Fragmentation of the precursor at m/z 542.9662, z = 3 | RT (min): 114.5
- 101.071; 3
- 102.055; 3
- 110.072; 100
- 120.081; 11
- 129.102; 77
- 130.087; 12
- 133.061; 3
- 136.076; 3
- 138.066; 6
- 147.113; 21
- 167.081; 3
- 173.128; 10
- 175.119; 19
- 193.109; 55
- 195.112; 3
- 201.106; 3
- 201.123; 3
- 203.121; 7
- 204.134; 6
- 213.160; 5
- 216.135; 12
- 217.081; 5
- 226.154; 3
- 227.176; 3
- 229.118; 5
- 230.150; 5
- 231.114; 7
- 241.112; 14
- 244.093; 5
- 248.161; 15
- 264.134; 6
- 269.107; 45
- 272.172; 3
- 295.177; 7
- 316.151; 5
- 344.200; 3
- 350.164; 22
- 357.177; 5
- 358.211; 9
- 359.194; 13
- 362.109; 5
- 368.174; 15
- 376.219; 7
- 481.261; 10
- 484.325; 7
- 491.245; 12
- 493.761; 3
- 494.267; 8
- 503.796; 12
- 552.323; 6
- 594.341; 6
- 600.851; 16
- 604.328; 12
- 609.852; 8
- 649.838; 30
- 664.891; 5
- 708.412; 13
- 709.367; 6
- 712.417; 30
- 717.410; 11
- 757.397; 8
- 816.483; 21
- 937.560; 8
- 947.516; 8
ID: ISKPPS(ph)PKPMPVIR [high]
Calculated monoisotopic mass: 1625.8728 Da
Error: +2.4 ppm
Neutral mass: 1625.877 Da
Annotated peaks: 175.119 -> y1, 484.325 -> y4, 712.417 -> y6, 937.560 -> y8, 649.838 -> y11++, 757.397 -> y13++, 201.123 -> b2, 503.796 -> y9-H3PO4++, 552.323 -> y10-H3PO4++, 600.851 -> y11-H3PO4++, 664.891 -> y12-H3PO4++, 708.412 -> y13-H3PO4++, 173.128 -> a2, 362.109 -> int. PPS(ph)

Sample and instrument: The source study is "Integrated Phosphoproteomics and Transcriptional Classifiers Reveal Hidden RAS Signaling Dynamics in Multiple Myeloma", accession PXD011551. The sample was sourced from Homo sapiens. The sample: health: multiple myeloma; strain: MM.1S; extract: phosphopeptide enrichment (Fe3+-IMAC). Digestion was done with trypsin. MS instrument: Q Exactive Plus | fragmentation: HCD.